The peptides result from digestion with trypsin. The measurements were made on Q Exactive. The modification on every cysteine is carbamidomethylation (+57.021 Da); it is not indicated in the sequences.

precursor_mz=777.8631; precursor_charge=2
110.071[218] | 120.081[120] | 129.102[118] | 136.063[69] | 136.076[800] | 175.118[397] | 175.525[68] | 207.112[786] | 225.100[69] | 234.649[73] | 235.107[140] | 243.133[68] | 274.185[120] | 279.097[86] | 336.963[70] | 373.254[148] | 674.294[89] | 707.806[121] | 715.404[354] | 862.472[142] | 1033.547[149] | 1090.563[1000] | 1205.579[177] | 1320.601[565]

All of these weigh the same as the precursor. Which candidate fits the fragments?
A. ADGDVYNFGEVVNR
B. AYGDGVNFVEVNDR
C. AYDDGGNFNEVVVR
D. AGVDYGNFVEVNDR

Answer: C
Matched b and y ions stand at 1 for A, 3 for B, 10 for C and 1 for D.

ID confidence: confident
Fragment annotation:
m/z 120.081: Imm-F
m/z 136.076: Imm-Y
m/z 175.118: y1
m/z 207.112: a2
m/z 235.107: b2
m/z 274.185: y2
m/z 279.097: internal-YD
m/z 373.254: y3
m/z 715.404: y6
m/z 862.472: y7
m/z 1033.547: y9
m/z 1090.563: y10
m/z 1205.579: y11
m/z 1320.601: y12